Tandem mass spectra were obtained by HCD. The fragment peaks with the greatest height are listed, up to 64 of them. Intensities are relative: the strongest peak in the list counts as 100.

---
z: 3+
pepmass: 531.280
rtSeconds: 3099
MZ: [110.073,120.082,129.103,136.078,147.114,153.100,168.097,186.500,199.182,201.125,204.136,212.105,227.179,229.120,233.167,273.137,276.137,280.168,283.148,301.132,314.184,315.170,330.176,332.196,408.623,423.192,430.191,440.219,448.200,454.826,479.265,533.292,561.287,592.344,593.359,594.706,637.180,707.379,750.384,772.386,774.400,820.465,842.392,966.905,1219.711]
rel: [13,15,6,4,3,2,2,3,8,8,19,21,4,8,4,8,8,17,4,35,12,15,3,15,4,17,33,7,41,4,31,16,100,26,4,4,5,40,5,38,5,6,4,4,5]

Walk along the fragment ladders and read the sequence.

The precursor has m/z 531.280 and charge 3+, which gives a neutral mass of 1590.818 Da.

Stepping through the y ions from the C-terminus, beginning from water plus a proton (19.018):
y1 147.114: +128.096 = K
y2 204.136: +57.022 = G
y3 332.196: +128.060 = Q
y4 479.265: +147.069 = F
y5 592.344: +113.079 = L/I
y6 707.379: +115.035 = D
y7 820.465: +113.086 = L/I
The last y ion falls 771.36 short of MH+, which corresponds to residues not identified by this step

b series | from N-terminus | start H+ (1.007):
b2 301.132: +300.125 = perhaps H + Y, or N + W (order unknown)
b3 448.200: +147.068 = F
b4 561.287: +113.087 = L/I
b6 772.386: +211.099 = perhaps N + P (order unknown)

Reading, N- to C-terminus: [gap 300.125]FL[gap 211.099]LDLFQGK (unresolved stretches are given as masses). L is written for L/I.

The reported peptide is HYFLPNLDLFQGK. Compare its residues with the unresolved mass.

HY weighs 300.122, for the gap of 300.125.
PN weighs 211.096, for the gap of 211.099.
Total: 1590.819 Da calculated, 1590.818 Da from the precursor.

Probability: 0.90
Annotated peaks: 110.073 imm. H, 120.082 imm. F, 129.103 y1-H2O, 136.078 imm. Y, 147.114 y1, 201.125 LD-CO internal, 204.136 y2, 212.105 PN internal, 229.120 LD internal, 273.137 a2, 276.137 FQ internal, 301.132 b2, 314.184 y3-H2O, 315.170 y3-NH3, 332.196 y3, 430.191 b3-H2O, 440.219 PNLD internal, 448.200 b3, 479.265 y4, 533.292 a4, 561.287 b4, 592.344 y5, 707.379 y6, 772.386 b6, 820.465 y7